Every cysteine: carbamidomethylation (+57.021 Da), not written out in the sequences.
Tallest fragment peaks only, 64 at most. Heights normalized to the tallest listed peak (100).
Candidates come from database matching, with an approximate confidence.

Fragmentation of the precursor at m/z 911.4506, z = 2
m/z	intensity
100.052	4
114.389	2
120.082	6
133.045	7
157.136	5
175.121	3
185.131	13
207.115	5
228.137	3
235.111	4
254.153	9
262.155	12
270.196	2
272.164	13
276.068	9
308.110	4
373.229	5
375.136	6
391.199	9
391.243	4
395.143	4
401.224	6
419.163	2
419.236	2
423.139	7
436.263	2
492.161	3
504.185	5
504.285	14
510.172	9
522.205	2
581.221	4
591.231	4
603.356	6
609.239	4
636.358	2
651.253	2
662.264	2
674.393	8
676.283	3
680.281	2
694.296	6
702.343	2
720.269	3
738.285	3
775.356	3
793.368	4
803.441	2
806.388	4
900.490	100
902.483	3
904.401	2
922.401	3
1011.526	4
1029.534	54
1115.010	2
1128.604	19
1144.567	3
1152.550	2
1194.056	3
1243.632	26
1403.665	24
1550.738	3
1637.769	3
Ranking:
  LASFCDVEPEAVIESR, almost certain, 99%
PTMs: only the fixed ones; Chemical formula: C78H124N20O28S; Theoretical neutral mass: 1820.8615 Da; Precursor error: +13.8 ppm; Intensity explained: 85%; Cleavages seen: 14 of 15; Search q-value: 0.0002; From protein: CTP synthase (pyrG, A0AAW9JQY5); Location: 225-240; Taxon: Carnobacterium maltaromaticum; Residues whose order the peaks leave open: L1-A2
Ions assigned: 175.121 is y1+, 262.155 is y2+, 391.199 is y3+, 504.285 is y4+, 603.356 is y5+, 674.393 is y6+, 803.441 is y7+, 900.490 is y8+, 1029.534 is y9+, 1128.604 is y10+, 1243.632 is y11+, 1403.665 is y12+, 702.343 is y12++, 1550.738 is y13+, 1637.769 is y14+, 185.131 is b2+, 272.164 is b3+, 419.236 is b4+, 694.296 is b6+, 793.368 is b7+, 1011.526 is y9-H2O+, 254.153 is b3-H2O+, 401.224 is b4-H2O+, 676.283 is b6-H2O+, 775.356 is b7-H2O+, 904.401 is b8-H2O+, 157.136 is a2+, 207.115 is internal-SF-CO, 235.111 is internal-SF, 276.068 is internal-CD, 308.110 is internal-FC, 375.136 is internal-CDV, 395.143 is internal-SFC, 423.139 is internal-FCD, 504.185 is internal-CDVE, 510.172 is internal-SFCD, 522.205 is internal-FCDV, 120.082 is Imm-F, 133.045 is Imm-C(cam)

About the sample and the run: Experimental condition: material: bacterial cells; medium: meat simulation medium; time: exponential growth phase. The digest was prepared with trypsin. Acquisition: HCD on Q Exactive HF-X.